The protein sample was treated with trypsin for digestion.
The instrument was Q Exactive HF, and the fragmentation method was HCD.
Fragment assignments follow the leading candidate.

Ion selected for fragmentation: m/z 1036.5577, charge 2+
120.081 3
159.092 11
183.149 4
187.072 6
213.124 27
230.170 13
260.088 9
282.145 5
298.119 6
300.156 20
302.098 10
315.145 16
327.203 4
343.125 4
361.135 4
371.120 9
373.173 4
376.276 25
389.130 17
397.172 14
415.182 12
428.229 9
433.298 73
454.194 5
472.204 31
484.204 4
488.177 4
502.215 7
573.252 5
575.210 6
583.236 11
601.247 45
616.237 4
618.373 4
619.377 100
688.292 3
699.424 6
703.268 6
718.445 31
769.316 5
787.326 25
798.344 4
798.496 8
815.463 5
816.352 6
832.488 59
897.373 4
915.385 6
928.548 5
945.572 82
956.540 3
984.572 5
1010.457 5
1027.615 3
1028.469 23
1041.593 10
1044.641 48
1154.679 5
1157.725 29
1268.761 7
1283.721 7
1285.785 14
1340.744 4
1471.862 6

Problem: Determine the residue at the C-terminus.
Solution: It is lysine (K).

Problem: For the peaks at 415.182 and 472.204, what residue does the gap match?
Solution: The peaks are 57.022 apart, matching glycine (G) with residue mass 57.021.

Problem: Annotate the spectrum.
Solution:
  376.276 y1
  433.298 y2
  619.377 y3
  718.445 y4
  832.488 y5
  945.572 y6
  1044.641 y7
  1157.725 y8
  1285.785 y9
  1471.862 y10
  213.124 b2
  300.156 b3
  415.182 b4
  472.204 b5
  601.247 b6
  787.326 b7
  915.385 b8
  1028.469 b9
  815.463 y5-NH3
  928.548 y6-NH3
  1027.615 y7-NH3
  1268.761 y9-NH3
  282.145 b3-H2O
  397.172 b4-H2O
  454.194 b5-H2O
  583.236 b6-H2O
  769.316 b7-H2O
  897.373 b8-H2O
  1010.457 b9-H2O
  573.252 a6
  187.072 internal-GE
  260.088 internal-SDG
  302.098 internal-DGE
  315.145 internal-WQ
  327.203 internal-VLN
  373.173 internal-LSDG
  389.130 internal-SDGE
  428.229 internal-WQL
  488.177 internal-DGEW
  159.092 immonium W
  230.170 cleaved tag

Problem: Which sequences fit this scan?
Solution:
  [+42.0106]-GLSDGEWQLVLNVWGK[+229.1629] | confident